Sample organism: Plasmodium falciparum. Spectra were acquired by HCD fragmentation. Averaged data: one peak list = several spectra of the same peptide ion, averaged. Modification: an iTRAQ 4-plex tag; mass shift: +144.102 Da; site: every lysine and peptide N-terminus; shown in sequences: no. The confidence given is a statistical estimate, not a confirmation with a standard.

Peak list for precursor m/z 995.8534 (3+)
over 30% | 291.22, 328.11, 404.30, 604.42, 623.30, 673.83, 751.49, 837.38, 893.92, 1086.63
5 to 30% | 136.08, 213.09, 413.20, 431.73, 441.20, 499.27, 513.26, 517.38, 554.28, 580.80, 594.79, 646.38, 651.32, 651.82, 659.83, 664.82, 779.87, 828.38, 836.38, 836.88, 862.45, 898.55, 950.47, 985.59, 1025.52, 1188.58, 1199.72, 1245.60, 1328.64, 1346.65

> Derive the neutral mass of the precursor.
2984.538 Da. Working: subtract the proton mass 1.00728 from the m/z, then multiply by 3.

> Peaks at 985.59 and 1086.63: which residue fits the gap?
The spacing of 101.04 matches threonine (T), whose residue mass is 101.05.

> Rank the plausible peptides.
DNKSEYYGTPDDLITSFFSIIK (prob. 0.99)

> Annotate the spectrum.
* 291.22 = y1 +K
* 404.30 = y2 +I
* 517.38 = y3 +I
* 604.42 = y4 +S
* 751.49 = y5 +F
* 898.55 = y6 +F
* 985.59 = y7 +S
* 1086.63 = y8 +T
* 1199.72 = y9 +I
* 646.38 = b3 +DNK
* 862.45 = b5 +SE
* 431.73 = b5++
* 1025.52 = b6 +Y
* 513.26 = b6++
* 1188.58 = b7 +Y
* 594.79 = b7++
* 1245.60 = b8 +G
* 623.30 = b8++
* 1346.65 = b9 +T
* 673.83 = b9++
* 779.87 = b11++ +PD
* 837.38 = b12++ +D
* 893.92 = b13++ +L
* 950.47 = b14++ +I
* 1328.64 = b9-H2O
* 664.82 = b9-H2O++
* 828.38 = b12-H2O++
* 213.09 = int(PD)
* 328.11 = int(PDD)
* 441.20 = int(PDDL)
* 554.28 = int(PDDLI)
* 136.08 = Imm-Y